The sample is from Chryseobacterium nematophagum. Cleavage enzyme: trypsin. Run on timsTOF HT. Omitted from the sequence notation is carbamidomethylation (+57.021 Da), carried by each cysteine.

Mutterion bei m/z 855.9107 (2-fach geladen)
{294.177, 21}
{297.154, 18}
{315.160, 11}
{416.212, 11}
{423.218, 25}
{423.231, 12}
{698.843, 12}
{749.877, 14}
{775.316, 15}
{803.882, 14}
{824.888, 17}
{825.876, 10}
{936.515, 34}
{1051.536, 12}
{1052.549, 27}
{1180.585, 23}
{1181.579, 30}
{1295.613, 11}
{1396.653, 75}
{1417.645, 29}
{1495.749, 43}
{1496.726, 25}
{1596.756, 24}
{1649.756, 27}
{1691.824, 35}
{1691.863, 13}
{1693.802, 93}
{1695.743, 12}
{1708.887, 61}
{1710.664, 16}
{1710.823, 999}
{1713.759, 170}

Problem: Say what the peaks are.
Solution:
1710.82	precursor
1396.65	y12
1495.75	y13
936.52	y8
1181.58	y10 13C
1417.65	b13
423.22	y3
1596.76	y14
1180.59	y10
294.18	y2
297.15	b3-H2O
775.32	b7
1051.54	y9
698.84	y12++
1295.61	y11
416.21	b4
315.16	b3

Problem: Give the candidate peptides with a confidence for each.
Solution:
1. NTVTDEDGNKTIEFK (high)

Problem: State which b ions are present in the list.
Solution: b3, b4, b7 and b13.

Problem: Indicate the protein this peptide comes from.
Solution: RHS repeat-associated core domain-containing protein (D1631_08995, A0A3M7THB8), residues 192 to 206 (other genes whose proteins hold it: 6).

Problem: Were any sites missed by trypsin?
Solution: The peptide has 1, after K10.